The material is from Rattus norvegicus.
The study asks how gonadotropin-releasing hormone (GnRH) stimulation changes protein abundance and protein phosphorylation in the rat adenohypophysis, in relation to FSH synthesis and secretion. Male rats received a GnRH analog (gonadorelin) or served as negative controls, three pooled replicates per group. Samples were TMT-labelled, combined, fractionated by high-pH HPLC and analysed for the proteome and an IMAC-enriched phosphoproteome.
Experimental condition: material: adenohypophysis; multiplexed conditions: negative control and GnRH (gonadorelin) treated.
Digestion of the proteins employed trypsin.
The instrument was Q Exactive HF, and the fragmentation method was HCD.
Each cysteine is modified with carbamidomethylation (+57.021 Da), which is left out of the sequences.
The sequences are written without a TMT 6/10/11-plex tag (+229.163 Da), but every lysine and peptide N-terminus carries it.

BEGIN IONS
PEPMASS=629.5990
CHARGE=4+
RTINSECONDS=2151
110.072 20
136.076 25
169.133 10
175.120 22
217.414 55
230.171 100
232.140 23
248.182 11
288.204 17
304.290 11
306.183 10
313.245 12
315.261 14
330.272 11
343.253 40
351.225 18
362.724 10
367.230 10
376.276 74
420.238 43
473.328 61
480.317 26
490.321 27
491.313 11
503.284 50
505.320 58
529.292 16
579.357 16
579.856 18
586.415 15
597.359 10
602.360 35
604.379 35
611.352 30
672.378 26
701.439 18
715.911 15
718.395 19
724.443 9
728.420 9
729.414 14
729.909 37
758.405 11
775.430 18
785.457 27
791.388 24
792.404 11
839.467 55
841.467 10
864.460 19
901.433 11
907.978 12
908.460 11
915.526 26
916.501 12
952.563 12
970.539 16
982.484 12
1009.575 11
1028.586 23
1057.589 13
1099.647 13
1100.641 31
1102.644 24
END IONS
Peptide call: LCPADDSIKPGDSPVEK - 99%
Modifications: only the fixed ones; Formula: C101[13C]12H186N23[15N]3O35S; Calculated mass: 2514.3608 Da; Precursor error: +2.4 ppm; Share of listed intensity explained: 34%; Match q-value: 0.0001; From protein: UPF3B, regulator of nonsense mediated mRNA decay (Upf3b, A0A0U1RRP3); Protein positions: 454-470
Peak assignments: 376.28 y1, 505.32 y2, 604.38 y3, 701.44 y4, 351.23 y4^2+, 1057.59 y8, 529.29 y8^2+, 343.25 b1, 503.28 b2, 901.43 b6, 729.91 b9^2+, 864.46 b12^2+, 907.98 b13^2+, 315.26 a1, 230.17 intact tag